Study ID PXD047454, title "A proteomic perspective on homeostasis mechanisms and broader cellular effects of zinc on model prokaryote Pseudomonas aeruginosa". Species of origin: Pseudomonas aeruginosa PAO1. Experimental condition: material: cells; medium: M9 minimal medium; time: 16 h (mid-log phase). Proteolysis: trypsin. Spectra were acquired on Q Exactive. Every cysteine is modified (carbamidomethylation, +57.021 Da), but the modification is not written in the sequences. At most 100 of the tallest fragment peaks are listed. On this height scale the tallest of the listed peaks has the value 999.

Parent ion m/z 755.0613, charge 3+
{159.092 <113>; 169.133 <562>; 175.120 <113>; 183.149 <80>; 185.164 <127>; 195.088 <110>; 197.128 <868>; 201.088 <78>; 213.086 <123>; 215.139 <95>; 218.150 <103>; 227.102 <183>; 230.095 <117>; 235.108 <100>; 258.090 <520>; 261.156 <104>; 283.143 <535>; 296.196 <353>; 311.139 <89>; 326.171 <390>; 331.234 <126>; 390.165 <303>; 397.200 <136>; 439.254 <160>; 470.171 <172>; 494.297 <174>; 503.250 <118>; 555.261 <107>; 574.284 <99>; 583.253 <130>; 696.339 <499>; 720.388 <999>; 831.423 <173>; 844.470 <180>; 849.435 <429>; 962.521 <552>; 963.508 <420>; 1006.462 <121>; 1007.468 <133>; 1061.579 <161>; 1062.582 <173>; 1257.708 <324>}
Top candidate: YFPCPDLLPVVIEPEYLAK
Chance of being right: 0.99
Modifications: only the fixed ones
Molecular formula: C109H163N21O29S
Calculated mass: 2262.1646 Da
Mass error: -1.1 ppm
Intensity explained: 60%
Cleavages seen: 9 of 18
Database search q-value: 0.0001
Protein: Aspartyl/glutamyl-tRNA(Asn/Gln) amidotransferase subunit B (gatB, Q9HVT7)
Residues: 272-290
Organism: Pseudomonas aeruginosa
Neutral mass: 2262.162 Da
Order not shown by the fragments: Y1-F2, P3-L8, P9-V10, P14-E15, A18-K19
Assignments: 218.150 [y2], 331.234 [y3], 494.297 [y4], 720.388 [y6], 849.435 [y7], 962.521 [y8], 1061.579 [y9], 1257.708 [y11], 311.139 [b2], 1006.462 [b8], 831.423 [y7-H2O], 283.143 [a2], 296.196 [internal PVV], 326.171 [internal PDL], 390.165 [internal PEY], 439.254 [internal PDLL], 470.171 [internal PCPD], 503.250 [internal PEYL], 574.284 [internal PEYLA], 583.253 [internal PCPDL], 696.339 [internal PCPDLL], 1007.468 [b8 isotope], 1062.582 [y9 isotope]